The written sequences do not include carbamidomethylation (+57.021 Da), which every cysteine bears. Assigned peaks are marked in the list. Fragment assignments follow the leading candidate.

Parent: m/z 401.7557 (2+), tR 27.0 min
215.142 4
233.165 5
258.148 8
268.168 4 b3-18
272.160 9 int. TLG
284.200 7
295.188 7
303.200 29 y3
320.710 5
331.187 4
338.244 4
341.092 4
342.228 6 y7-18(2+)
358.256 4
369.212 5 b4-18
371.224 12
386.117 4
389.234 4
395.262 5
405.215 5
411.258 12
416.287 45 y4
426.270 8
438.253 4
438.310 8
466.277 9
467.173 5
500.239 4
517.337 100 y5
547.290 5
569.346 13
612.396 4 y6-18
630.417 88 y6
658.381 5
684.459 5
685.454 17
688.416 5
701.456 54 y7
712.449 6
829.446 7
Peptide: TAITLGVK, probability 99%
Calculated mass: 801.4960 Da; Observed mass: 801.497 Da

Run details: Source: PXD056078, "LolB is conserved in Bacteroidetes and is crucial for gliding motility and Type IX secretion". This one is from Flavobacterium johnsoniae. Proteolysis: trypsin. Which instrument? timsTOF Pro.